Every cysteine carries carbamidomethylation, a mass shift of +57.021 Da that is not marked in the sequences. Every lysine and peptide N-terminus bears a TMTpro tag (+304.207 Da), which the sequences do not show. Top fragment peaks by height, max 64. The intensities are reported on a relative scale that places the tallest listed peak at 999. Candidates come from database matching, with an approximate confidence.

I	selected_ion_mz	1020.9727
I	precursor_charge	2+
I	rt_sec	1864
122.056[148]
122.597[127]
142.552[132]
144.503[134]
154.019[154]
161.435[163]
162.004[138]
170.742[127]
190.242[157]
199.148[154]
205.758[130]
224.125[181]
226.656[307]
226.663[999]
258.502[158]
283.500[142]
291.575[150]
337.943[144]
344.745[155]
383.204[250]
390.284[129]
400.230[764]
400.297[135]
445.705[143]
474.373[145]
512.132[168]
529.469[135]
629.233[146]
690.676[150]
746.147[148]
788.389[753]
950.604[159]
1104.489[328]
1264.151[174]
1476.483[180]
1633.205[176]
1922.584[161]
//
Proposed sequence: AEETSDSGGDTTGEPGAR - toss-up, 60% or anything else - toss-up, 40%
Neutral mass: 2039.931 Da
Fragment matches:
  400.230 y4
  788.389 y8
  1104.489 y12
  383.204 y4-NH3

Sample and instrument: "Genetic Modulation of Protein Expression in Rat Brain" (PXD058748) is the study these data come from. Organism(s): Rattus norvegicus. Experimental condition: material: whole brain. For digestion, trypsin was used. Acquisition: HCD on Orbitrap Fusion.